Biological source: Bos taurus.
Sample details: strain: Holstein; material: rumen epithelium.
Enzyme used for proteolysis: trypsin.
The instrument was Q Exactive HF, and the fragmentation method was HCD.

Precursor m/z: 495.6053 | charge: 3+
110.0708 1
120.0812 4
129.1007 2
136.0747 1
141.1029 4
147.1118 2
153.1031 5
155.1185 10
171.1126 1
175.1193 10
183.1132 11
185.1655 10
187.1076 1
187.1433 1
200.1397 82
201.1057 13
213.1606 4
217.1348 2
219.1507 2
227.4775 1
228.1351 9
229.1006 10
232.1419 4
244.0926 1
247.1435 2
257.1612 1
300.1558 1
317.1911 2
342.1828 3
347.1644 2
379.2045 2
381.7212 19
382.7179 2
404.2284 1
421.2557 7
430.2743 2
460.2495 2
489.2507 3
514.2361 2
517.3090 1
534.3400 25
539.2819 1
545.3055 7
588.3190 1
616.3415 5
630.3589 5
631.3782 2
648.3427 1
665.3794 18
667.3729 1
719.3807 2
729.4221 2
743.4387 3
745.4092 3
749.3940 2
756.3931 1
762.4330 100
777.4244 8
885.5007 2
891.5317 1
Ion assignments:
y1: 175.1193
a2: 187.1076
y6-17^2: 300.1558
y3: 317.1911
y4: 430.2743
b5-18: 539.2819
y5: 545.3055
y6: 616.3415
y7: 729.4221
b7: 756.3931
Likeliest peptide: VDQLTAQLADLAAR (fairly confident)
Precursor error: -3.6 ppm; Matched intensity: 8%; Species: Bos taurus; Stretches of unproven order: V1-Q7